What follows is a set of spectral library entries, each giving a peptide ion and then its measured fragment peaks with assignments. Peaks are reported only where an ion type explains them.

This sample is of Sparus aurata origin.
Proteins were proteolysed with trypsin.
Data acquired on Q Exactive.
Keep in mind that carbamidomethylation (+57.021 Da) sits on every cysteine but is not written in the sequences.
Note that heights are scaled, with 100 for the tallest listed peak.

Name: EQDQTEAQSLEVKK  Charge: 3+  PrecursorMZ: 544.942
129.102 100 y(1)-H2O
130.086 31 y(1)-NH3
147.112 64 y(1)
240.097 82 b(2)-H2O
275.206 33 y(2)
355.123 26 b(3)-H2O
374.274 20 y(3)
503.316 25 y(4)
566.811 18 y(10)^2
616.400 21 y(5)
622.327 23 y(11)-NH3^2
703.431 57 y(6)
831.486 20 y(7)
902.529 38 y(8)
Probability correct: 0.99

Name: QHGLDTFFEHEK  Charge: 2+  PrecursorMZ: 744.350
110.071 100 imm. H
120.080 52 imm. F
129.102 64 y(1)-H2O
130.086 16 y(1)-NH3
143.117 9 int(GL-CO)
147.112 36 y(1)
171.112 9 int(GL)
195.087 9 int(HG)
248.113 40 b(2)-H2O
249.097 90 b(2)-NH3
258.144 24 y(2)-H2O
266.124 16 b(2)
267.107 21 int(EH)
276.154 13 y(2)
306.118 31 b(3)-NH3
413.213 42 y(3)
419.202 10 b(4)-NH3
533.245 11 b(5)-H2O
534.226 19 b(5)-NH3
542.253 11 y(4)
597.768 11 b(10)-H2O^2
662.288 15 b(11)-H2O^2
680.315 11 y(11)^2
689.320 16 y(5)
735.342 26 precursor-H2O^2
735.838 40 precursor-NH3^2
836.390 12 y(6)
929.418 9 b(8)-NH3
937.438 21 y(7)
1052.464 24 y(8)
1057.465 15 b(9)-H2O
1165.542 9 y(9)
1222.570 55 y(10)
Probability correct: 0.99

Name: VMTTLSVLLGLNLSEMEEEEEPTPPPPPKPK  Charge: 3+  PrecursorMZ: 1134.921
244.164 18 y(2)
285.154 27 int(GLN)
415.199 16 b(4)-H2O
566.364 27 y(5)
615.312 17 b(6)-H2O
663.414 47 y(6)
760.468 24 y(7)
827.471 60 b(8)-H2O
857.520 92 y(8)
1055.619 60 y(10)
1138.038 23 y(20)^2
1184.659 21 y(11)
1194.589 16 y(21)^2
1214.579 20 y(22)-NH3^2
1223.089 50 y(22)^2
1223.593 100 y(22)^2 iso1
1279.634 48 y(23)^2
1313.699 22 y(12)
1336.184 26 y(24)^2
1385.712 16 y(25)^2
1420.714 16 y(26)-NH3^2
1429.220 28 y(26)^2
1442.742 19 y(13)
1571.787 19 y(14)
1700.818 25 y(15)
1831.878 26 y(16)
2047.939 18 y(18)
2048.955 38 y(18) iso1
Probability correct: 0.99

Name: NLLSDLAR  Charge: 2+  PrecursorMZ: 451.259
86.097 93 imm. L/I
87.055 6 a(1)
88.039 20 imm. D
112.087 2 imm. R-NH3
157.133 1 int(LA-CO)
158.092 3 y(1)-NH3
175.118 17 y(1)
183.112 21 int(LS-H2O)
185.128 1 int(LA)
199.180 8 int(LL-CO)
200.138 100 a(2)
201.122 7 int(LS)
211.107 2 b(2)-NH3
227.174 2 int(LL)
228.133 24 b(2)
229.117 2 int(DL)
229.129 3 y(2)-NH3
246.155 4 y(2)
298.138 2 int(LSD-H2O)
316.149 5 int(LSD)
323.206 2 b(3)-H2O
324.189 2 b(3)-NH3
341.216 7 b(3)
342.214 2 y(3)-NH3
359.238 23 y(3)
387.185 2 int(SDLA)
474.265 6 y(4)
561.296 42 y(5)
657.358 2 y(6)-NH3
674.379 51 y(6)
787.461 1 y(7)
Probability correct: 0.99